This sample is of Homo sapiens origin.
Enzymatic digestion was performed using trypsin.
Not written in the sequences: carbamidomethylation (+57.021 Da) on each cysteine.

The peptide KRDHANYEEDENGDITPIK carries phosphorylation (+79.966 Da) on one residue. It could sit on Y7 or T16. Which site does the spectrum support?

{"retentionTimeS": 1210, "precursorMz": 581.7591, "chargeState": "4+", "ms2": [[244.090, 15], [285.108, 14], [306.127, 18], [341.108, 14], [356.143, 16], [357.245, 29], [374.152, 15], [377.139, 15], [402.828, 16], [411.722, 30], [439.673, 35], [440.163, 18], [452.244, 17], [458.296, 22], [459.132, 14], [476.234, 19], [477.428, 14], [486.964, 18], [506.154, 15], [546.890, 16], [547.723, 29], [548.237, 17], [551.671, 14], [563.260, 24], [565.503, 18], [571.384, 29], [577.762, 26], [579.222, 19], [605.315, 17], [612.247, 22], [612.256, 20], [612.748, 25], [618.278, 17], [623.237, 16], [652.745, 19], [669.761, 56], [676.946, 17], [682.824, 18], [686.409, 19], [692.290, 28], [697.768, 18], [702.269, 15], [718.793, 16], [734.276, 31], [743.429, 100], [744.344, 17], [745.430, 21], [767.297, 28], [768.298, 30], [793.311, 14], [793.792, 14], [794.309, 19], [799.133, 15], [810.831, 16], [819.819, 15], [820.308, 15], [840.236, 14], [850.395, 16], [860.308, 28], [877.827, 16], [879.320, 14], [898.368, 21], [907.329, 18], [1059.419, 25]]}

Assigned site Y7: KRDHANY(+79.97)EEDENGDITPIK. There is a fit between b(10)^2 at 669.761, b(11)^2 at 734.276 and y(7) at 743.429 and Y7, and none between b(10)^2 at 669.761, b(11)^2 at 734.276 and y(7) at 743.429 and T16.

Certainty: confident, 99%
Marked peaks: 357.245 -> y(3), 458.296 -> y(4), 547.723 -> b(8)^2, 571.384 -> y(5), 612.247 -> b(9)^2, 612.748 -> b(9)^2 iso1, 669.761 -> b(10)^2, 686.409 -> y(6), 734.276 -> b(11)^2, 743.429 -> y(7), 793.311 -> y(13)-17^2, 819.819 -> b(13)^2